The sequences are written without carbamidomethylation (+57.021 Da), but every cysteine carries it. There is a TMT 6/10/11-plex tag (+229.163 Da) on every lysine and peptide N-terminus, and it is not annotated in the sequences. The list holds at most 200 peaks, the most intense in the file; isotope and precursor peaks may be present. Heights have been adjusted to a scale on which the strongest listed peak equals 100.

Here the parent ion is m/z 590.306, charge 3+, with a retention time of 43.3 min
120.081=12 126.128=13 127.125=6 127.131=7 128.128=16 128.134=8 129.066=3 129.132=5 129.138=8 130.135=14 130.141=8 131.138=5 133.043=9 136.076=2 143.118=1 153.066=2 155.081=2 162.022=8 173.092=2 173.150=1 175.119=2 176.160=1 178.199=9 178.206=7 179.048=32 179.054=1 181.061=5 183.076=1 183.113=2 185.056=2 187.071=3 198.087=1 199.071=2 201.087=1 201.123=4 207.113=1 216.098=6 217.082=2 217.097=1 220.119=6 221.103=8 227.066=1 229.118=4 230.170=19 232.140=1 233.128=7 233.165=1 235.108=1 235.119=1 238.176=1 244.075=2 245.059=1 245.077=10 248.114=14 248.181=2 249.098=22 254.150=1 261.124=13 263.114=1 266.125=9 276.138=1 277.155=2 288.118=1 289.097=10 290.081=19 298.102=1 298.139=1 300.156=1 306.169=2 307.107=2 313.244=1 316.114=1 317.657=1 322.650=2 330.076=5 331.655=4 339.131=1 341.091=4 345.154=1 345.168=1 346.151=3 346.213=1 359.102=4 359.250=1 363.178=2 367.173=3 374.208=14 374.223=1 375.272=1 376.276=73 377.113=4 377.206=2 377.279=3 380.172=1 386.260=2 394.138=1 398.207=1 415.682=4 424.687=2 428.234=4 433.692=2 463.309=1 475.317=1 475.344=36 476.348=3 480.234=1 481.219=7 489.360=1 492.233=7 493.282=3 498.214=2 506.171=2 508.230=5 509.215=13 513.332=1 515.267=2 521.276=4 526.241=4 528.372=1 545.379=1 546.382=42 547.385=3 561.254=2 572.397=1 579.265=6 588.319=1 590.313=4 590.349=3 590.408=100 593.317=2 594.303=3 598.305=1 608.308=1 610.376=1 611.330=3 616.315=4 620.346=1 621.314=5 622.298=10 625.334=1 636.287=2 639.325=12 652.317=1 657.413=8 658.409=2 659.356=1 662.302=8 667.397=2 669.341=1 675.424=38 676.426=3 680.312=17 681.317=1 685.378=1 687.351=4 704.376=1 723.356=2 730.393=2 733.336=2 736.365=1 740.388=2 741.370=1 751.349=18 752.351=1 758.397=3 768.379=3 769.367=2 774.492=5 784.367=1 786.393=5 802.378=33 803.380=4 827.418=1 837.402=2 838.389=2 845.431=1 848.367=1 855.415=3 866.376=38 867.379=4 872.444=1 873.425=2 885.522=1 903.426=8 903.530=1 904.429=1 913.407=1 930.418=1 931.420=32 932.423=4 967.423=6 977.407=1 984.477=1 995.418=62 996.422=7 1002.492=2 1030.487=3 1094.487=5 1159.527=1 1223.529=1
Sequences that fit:
* M(+15.99)DSTAN(+0.98)EVEAVK - 99%
PTMs: oxidation on M1 and deamidation on N6 | Theoretical neutral mass: 1767.8966 Da | Source protein: Protein disulfide-isomerase (P4hb, P09103) | Protein's organism: Mus musculus | Order taken from the database: none
Fragment ions: 376.276 -> y1, 995.418 -> b7, 546.382 -> y3, 675.424 -> y4, 866.376 -> b6, 475.344 -> y2, 802.378 -> b6-CH4SO, 931.420 -> b7-CH4SO, 230.170 -> tag ion, 751.349 -> b5, 680.312 -> b4, 128.128 -> reporter ion, 130.135 -> reporter ion, 126.128 -> reporter ion, 245.077 -> internal-N(+0.98)E, 662.302 -> b4-H2O, 657.413 -> y4-H2O, 130.141 -> reporter ion, 129.138 -> reporter ion, 128.134 -> reporter ion, 996.422 -> b7 iso1, 127.131 -> reporter ion, 492.233 -> b2, 579.265 -> b3, 127.125 -> reporter ion, 967.423 -> a7, 774.492 -> y5, 1094.487 -> b8, 131.138 -> reporter ion, 129.132 -> reporter ion, 932.423 -> b7-CH4SO iso1, 687.351 -> b5-CH4SO, 229.118 -> internal-EV, 616.315 -> b4-CH4SO, 201.123 -> internal-EV-CO, 428.234 -> b2-CH4SO, 867.379 -> b6 iso1, 803.380 -> b6-CH4SO iso1, 1030.487 -> b8-CH4SO, 676.426 -> y4 iso1, 377.279 -> y1 iso1, 187.071 -> internal-AN(+0.98), 547.385 -> y3 iso1, 476.348 -> y2 iso1, 173.092 -> internal-TA, 733.336 -> b5-H2O, 723.356 -> a5, 377.206 -> b1, 217.082 -> internal-N(+0.98)E-CO, 561.254 -> b3-H2O, 515.267 -> b3-CH4SO, 155.081 -> internal-TA-H2O, 977.407 -> b7-H2O, 201.087 -> internal-EA, 288.118 -> internal-TAN(+0.98), 848.367 -> b6-H2O, 1159.527 -> b9-CH4SO, 238.176 -> y2^2, 183.076 -> internal-EA-H2O, 1223.529 -> b9, 681.317 -> b4 iso1, 227.066 -> internal-N(+0.98)E-H2O, 316.114 -> internal-AN(+0.98)E, 885.522 -> y6-H2O, 752.351 -> b5 iso1, 300.156 -> internal-VEA, 298.102 -> internal-AN(+0.98)E-H2O, 528.372 -> y3-H2O, 652.317 -> a4, 359.250 -> y1-NH3, 903.530 -> y6

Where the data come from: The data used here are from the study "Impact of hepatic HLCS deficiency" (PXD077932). Species sampled: Mus musculus. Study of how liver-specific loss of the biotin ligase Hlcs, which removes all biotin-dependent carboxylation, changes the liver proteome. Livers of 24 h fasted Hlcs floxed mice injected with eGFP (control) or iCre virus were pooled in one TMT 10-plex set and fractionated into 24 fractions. Conditions of this sample: run type: fraction series; material: liver; genotype: Hlcs floxed; time: 24 h fasted; tmt mix: eGFP-injected control and iCre-injected Hlcs liver knockout; fraction: 7. Digestion: trypsin. Acquisition: HCD on Orbitrap Fusion Lumos.